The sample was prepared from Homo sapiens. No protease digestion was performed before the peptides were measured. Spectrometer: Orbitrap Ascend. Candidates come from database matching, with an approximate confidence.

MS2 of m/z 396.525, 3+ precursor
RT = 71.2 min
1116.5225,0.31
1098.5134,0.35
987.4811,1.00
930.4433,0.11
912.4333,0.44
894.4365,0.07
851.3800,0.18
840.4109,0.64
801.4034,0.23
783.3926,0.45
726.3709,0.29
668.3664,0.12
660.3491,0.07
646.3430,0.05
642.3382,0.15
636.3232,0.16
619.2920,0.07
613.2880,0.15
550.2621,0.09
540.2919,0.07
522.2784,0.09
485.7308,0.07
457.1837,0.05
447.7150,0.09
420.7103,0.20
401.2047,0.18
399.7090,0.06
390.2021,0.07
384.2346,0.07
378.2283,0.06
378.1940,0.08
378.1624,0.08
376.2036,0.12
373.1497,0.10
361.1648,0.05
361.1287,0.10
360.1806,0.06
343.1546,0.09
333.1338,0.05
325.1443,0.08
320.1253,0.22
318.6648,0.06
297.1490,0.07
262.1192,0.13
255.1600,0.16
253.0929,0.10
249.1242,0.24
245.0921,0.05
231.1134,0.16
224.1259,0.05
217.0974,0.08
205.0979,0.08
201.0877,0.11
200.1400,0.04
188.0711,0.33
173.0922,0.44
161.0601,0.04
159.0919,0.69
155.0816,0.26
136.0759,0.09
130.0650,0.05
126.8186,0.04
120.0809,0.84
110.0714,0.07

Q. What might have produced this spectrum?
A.
1. AEFNLRHDW	very strong

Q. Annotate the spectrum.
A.
110.0714: imm H
120.0809: imm F
159.0919: imm W
173.0922: a2
201.0877: b2
205.0979: y1
253.0929: internal-HD
262.1192: internal-FN
320.1253: y2
384.2346: internal-NLR
420.7103: y6^2
457.1837: y3
485.7308: y7-NH3^2
522.2784: internal-LRHD
613.2880: y4
726.3709: y5
840.4109: y6
987.4811: y7
1098.5134: y8-H2O
1116.5225: y8

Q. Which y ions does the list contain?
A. y1, y2, y3, y4, y5, y6, y7 and y8.

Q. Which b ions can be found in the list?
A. b2.